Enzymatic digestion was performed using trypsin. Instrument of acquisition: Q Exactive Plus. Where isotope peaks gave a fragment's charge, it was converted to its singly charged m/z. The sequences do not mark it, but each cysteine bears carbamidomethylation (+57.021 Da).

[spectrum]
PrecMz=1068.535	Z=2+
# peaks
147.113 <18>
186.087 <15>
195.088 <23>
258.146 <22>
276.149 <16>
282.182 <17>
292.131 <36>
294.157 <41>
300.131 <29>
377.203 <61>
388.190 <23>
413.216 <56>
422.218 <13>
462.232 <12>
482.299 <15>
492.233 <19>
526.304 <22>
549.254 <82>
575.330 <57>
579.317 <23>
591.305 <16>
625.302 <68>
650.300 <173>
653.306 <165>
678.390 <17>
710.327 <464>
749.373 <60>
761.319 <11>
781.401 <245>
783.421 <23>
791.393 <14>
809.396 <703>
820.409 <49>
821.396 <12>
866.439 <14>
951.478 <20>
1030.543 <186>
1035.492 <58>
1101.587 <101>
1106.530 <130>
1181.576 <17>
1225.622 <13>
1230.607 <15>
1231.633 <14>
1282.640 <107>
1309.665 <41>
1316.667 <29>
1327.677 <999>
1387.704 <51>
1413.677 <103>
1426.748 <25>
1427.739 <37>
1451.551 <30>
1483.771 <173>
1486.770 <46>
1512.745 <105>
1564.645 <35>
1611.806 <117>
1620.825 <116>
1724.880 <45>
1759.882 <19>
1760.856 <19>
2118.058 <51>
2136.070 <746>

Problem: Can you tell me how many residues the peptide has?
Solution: A total of 20 residues.

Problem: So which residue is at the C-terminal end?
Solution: Lysine, written K.

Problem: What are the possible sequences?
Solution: [Gln->pyro-Glu]-QIYQHGVPEAPLAVTGDTEK
Est. probability: 0.99

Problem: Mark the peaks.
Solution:
147.113,y1 +K
377.203,y3 +TE
492.233,y4 +D
549.254,y5 +G
650.300,y6 +T
749.373,y7 +V
820.409,y8 +A
1030.543,y10 +PL
1101.587,y11 +A
1327.677,y13 +PE
1426.748,y14 +V
1483.771,y15 +G
1620.825,y16 +H
388.190,b3 +[Gln->pyro-Glu]-QIY
653.306,b5 +QH
710.327,b6 +G
809.396,b7 +V
1035.492,b9 +PE
1106.530,b10 +A
1316.667,b12 +PL
1387.704,b13 +A
1486.770,b14 +V
1759.882,b17 +TGD
258.146,y2-H2O
1309.665,y13-H2O
866.439,y17-NH3²⁺
791.393,b7-H2O
781.401,a7
2136.070,parent
195.088,HG internal
282.182,APL internal
292.131,YQ internal
294.157,HGV internal
422.218,QHGV internal
482.299,PLAVT internal
579.317,PEAPLA internal

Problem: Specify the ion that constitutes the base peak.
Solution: The annotation at m/z 1327.677 is y13, which stands for the last 13 residues (PEAPLAVTGDTEK), charge 1+.

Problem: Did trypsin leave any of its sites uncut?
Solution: It has none.